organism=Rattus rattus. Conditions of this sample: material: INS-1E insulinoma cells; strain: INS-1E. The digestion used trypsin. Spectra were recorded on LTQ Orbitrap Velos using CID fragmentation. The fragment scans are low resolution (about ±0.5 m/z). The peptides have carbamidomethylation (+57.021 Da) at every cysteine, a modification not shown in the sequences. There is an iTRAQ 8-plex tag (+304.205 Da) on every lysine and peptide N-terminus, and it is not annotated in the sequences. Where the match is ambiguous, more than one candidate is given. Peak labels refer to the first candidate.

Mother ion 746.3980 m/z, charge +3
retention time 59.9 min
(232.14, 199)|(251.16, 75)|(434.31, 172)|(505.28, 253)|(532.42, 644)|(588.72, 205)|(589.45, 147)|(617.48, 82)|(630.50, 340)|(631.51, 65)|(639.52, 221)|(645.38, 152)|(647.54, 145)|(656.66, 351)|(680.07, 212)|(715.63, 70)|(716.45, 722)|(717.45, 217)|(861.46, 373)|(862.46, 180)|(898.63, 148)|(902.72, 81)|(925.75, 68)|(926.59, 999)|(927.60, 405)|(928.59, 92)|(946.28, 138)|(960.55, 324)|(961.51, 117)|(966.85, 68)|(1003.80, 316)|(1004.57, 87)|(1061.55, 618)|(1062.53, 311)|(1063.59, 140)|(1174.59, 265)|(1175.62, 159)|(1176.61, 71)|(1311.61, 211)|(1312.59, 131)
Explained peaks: 232.14 y2, 645.38 y6, 861.46 y8, 960.55 y9, 1061.55 y10, 1174.59 y11, 1311.61 y12, 656.66 y12++, 902.72 y17++, 434.31 b1, 505.28 b2, 716.45 b4, 926.59 b6, 532.42 b7++, 639.52 b9++, 946.28 b15++, 1003.80 b16++, 647.54 y12-H2O++, 630.50 b9-H2O++, 680.07 b10-H2O++, 898.63 a6, 717.45 b4 isotope, 862.46 y8 isotope, 927.60 b6 isotope, 961.51 y9 isotope, 1062.53 y10 isotope, 1175.62 y11 isotope, 1312.59 y12 isotope
Possible peptides:
- EAPNPIHLTVDTGLQN[+0.9840]GR (probable, 95%)
PTMs: deamidation on N16
Mass error: -1.5 ppm
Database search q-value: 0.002
Measured neutral mass: 2236.172 Da
Order not fixed by the main ion series: P3-N4, P5-I6, D11-T12, G13-Q15, G17-R18